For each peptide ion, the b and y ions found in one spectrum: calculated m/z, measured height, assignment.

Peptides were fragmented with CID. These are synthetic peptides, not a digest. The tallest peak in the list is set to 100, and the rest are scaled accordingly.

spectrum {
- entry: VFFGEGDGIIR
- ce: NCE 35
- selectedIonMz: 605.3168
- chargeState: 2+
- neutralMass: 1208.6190
#mass/charge;abundance;ion
175.119;1.0;y1
247.144;26.6;b2
288.203;7.4;y2
380.203;1.6;y7 2+
394.213;9.7;b3
401.287;1.0;y3
408.714;0.1;y8 2+
451.234;3.1;b4
458.309;9.4;y4
482.248;66.4;y9 2+
555.783;8.7;y10 2+
573.336;5.8;y5
580.277;13.2;b5
630.357;31.8;y6
637.298;1.9;b6
752.325;5.2;b7
759.400;12.6;y7
809.346;0.7;b8
816.421;50.2;y8
922.430;6.7;b9
963.489;100.0;y9
1035.515;6.3;b10
1110.558;1.6;y10
}

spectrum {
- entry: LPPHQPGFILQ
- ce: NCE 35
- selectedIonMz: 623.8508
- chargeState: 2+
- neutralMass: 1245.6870
#mass/charge;abundance;ion
211.144;3.8;b2
260.160;22.1;y2
287.161;0.2;b5 2+
308.197;0.9;b3
364.198;1.4;b7 2+
373.245;6.5;y3
437.732;21.9;b8 2+
445.256;11.6;b4
470.256;0.5;y8 2+
494.274;66.9;b9 2+
518.782;8.9;y9 2+
520.313;3.5;y4
550.816;33.9;b10 2+
567.309;52.3;y10 2+
573.314;93.4;b5
577.334;6.3;y5
670.367;2.8;b6
674.387;100.0;y6
727.389;4.6;b7
802.446;12.1;y7
874.457;49.0;b8
939.505;1.2;y8
987.541;87.3;b9
1036.557;35.6;y9
1100.625;79.0;b10
1133.610;1.2;y10
}

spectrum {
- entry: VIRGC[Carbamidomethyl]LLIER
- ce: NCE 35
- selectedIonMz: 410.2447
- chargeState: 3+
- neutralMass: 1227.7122
#mass/charge;abundance;ion
175.119;8.1;y1
185.134;5.1;b3 2+
209.126;7.8;y3 2+
213.160;2.8;b2
265.668;17.0;y4 2+
293.660;4.3;b5 2+
304.162;32.6;y2
322.211;3.6;y5 2+
350.202;39.7;b6 2+
369.261;2.5;b3
402.226;1.0;y6 2+
417.246;100.0;y3
426.282;0.3;b4
430.737;0.3;y7 2+
463.286;12.5;b8 2+
508.787;19.2;y8 2+
527.807;1.3;b9 2+
530.330;40.7;y4
565.329;11.4;y9 2+
586.313;9.1;b5
643.414;3.2;y5
699.397;41.2;b6
812.481;9.4;b7
860.466;0.1;y7
}

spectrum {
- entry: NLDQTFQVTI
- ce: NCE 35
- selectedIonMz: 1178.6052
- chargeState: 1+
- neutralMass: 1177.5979
#mass/charge;abundance;ion
332.218;0.1;y3
343.161;0.4;b3
460.277;1.6;y4
471.220;1.9;b4
572.267;5.0;b5
607.345;1.9;y5
708.393;1.6;y6
719.336;14.5;b6
836.451;1.7;y7
847.394;18.4;b7
946.463;100.0;b8
951.478;1.8;y8
1047.510;38.8;b9
1064.562;0.6;y9
}

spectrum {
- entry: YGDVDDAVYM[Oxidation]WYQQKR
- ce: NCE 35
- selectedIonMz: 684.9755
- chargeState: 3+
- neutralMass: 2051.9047
#mass/charge;abundance;ion
216.140;0.1;y3 2+
221.092;4.1;b2
280.169;0.2;y4 2+
303.214;0.2;y2
336.119;16.0;b3
361.701;0.4;y5 2+
431.272;0.6;y3
435.187;4.3;b4
454.741;1.2;y6 2+
528.258;1.6;y7 2+
550.214;4.6;b5
559.331;1.3;y4
609.790;7.4;y8 2+
659.324;8.8;y9 2+
665.241;4.2;b6
694.843;7.7;y10 2+
722.394;1.3;y5
736.278;1.0;b7
752.356;27.3;y11 2+
809.870;100.0;y12 2+
835.347;2.0;b8
859.404;39.1;y13 2+
908.474;4.3;y6
916.917;77.2;y14 2+
945.428;69.1;y15 2+
998.410;0.6;b9
1055.509;0.5;y7
1145.446;0.4;b10
1218.572;0.5;y8
1317.641;0.1;y9
1331.525;0.3;b11
1494.588;0.1;b12
1622.647;0.1;b13
1717.800;0.1;y13
}